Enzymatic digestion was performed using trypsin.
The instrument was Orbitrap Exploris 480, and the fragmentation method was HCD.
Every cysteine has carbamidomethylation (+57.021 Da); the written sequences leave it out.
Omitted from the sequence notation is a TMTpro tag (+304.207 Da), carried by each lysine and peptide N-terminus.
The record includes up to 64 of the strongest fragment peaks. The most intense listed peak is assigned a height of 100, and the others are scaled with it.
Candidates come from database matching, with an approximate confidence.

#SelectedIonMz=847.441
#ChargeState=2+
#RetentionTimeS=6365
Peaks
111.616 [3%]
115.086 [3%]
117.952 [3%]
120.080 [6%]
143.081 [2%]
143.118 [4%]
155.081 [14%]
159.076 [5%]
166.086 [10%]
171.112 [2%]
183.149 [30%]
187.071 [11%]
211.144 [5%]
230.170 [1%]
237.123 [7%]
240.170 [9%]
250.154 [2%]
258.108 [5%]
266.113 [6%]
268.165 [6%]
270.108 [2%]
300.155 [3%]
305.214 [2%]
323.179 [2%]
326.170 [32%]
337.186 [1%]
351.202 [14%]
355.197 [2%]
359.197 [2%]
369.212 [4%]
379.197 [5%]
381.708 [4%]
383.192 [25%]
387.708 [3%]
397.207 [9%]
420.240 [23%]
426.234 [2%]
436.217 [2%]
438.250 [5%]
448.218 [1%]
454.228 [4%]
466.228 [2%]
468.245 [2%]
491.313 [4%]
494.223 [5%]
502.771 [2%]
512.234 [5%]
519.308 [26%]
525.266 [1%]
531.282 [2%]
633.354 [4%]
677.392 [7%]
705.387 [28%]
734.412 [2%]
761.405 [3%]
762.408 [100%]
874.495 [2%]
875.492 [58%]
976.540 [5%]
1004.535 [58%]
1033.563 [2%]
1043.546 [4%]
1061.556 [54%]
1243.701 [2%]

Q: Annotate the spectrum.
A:
- y1 +F, 166.086
- y2 +A, 237.123
- b1 +D, 420.240
- b2 +V, 519.308
- b3 +W, 705.387
- b4 +G, 762.408
- b5 +I, 875.492
- b6 +E, 1004.535
- b7 +G, 1061.556
- b7-H2O, 1043.546
- a2, 491.313
- a3, 677.392
- a4, 734.412
- a6, 976.540
- a7, 1033.563
- int AA-CO, 115.086
- int AA, 143.081
- int GI-CO, 143.118
- int GP, 155.081
- int EG-CO, 159.076
- int GI, 171.112
- int PI-CO, 183.149
- int EG, 187.071
- int PI, 211.144
- int DAA, 258.108
- int GPI, 268.165
- int GIE, 300.155
- int PID, 326.170
- int GPID, 383.192
- int IEGP, 397.207
- int PIDAA, 468.245
- imm F, 120.080
- intact tag, 305.214

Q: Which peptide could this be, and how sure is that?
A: DVWGIEGPIDAAF, probability 99%

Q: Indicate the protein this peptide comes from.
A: Vitronectin (VTN, P04004), residues 198 to 210.

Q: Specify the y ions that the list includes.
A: y1 and y2.